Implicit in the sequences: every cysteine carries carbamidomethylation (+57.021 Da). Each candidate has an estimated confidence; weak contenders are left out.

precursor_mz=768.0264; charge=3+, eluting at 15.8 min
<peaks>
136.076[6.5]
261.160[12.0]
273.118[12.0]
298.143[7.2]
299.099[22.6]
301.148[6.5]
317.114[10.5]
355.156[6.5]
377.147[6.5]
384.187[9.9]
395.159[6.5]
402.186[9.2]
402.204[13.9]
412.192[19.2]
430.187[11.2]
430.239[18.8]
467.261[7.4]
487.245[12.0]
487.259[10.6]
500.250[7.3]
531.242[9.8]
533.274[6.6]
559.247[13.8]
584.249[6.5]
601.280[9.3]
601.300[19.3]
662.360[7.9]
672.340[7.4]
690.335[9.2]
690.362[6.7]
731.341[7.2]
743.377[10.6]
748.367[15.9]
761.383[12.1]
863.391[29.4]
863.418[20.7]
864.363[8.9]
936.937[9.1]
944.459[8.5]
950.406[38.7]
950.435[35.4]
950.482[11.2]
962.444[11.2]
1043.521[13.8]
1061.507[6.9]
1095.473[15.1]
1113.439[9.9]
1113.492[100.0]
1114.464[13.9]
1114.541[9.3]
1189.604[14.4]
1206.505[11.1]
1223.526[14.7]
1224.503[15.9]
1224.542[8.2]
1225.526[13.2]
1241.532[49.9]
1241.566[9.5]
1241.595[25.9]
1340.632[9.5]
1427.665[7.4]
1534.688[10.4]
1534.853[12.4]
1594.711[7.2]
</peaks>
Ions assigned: y5 = 487.25, y6 = 601.30, y6++ = 301.15, y7 = 748.37, y8 = 863.39, y9 = 950.44, y10 = 1113.49, y11 = 1241.53, y12 = 1340.63, y13 = 1427.67, y16++ = 863.42, y17++ = 936.94, b4 = 317.11, b5 = 430.19, b7 = 690.34, b8 = 761.38, b10 = 962.44, b11 = 1061.51, b12 = 1189.60, y7-NH3 = 731.34, y10-H2O = 1095.47, y11-H2O = 1223.53, y11-NH3 = 1224.50, y15-H2O = 1594.71, b4-H2O = 299.10, b6-H2O = 559.25, b7-H2O = 672.34, b8-H2O = 743.38, b10-H2O = 944.46, b11-H2O = 1043.52, int(IF) = 261.16, int(ANS) = 273.12, int(DFN) = 377.15, Y immonium = 136.08
Top candidate: GGDSIFLANSVQYSDFNGPGEK
Chance of being right: 0.99
Other contenders: -
Mods: none
Precursor mass error: +1.0 ppm
Intensity explained: 62%
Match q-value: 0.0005
Neutral mass: 2301.057 Da

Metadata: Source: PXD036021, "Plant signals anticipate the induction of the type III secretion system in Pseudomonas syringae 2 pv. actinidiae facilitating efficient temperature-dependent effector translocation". The sample comes from Pseudomonas syringae. Digest: trypsin. The instrument used was TripleTOF 5600.